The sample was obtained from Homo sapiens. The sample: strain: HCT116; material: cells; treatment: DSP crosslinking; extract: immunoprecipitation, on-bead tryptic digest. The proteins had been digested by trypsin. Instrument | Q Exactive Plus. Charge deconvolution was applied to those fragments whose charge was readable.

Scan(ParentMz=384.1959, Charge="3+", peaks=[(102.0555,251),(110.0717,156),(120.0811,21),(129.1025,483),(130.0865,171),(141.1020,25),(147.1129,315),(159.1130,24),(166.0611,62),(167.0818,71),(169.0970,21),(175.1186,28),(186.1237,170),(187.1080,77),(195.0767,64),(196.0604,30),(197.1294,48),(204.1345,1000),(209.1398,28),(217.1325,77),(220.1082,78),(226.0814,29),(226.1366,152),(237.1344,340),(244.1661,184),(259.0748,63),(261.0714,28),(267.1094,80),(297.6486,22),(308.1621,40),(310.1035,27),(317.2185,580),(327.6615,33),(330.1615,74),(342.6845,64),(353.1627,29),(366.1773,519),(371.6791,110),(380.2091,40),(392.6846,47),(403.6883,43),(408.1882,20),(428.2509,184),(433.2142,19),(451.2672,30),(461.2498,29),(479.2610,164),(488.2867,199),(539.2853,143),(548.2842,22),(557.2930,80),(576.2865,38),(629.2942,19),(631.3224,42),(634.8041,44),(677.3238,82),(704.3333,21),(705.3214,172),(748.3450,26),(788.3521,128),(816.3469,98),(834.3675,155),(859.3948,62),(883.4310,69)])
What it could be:
* VHELN(-nh3)EEIGK (confidence 75%)
Observed mass: 1149.566 Da
Peak annotations:
- y1 +K, 147.11
- y2 +G, 204.13
- y3 +I, 317.22
- y3(2+), 159.11
- b2 +VH, 237.13
- b3 +E, 366.18
- b4 +L, 479.26
- b6 +N(-nh3)E, 705.32
- b6(2+), 353.16
- b7 +E, 834.37
- y1-18, 129.10
- y1-17, 130.09
- y2-18, 186.12
- y2-17, 187.11
- y4-18, 428.25
- y5-18, 557.29
- y6-18(2+), 327.66
- b4-18, 461.25
- b7-18, 816.35
- a2, 209.14
- a4, 451.27
- a6, 677.32
- HE internal, 267.11
- imm. E, 102.06
- imm. H, 110.07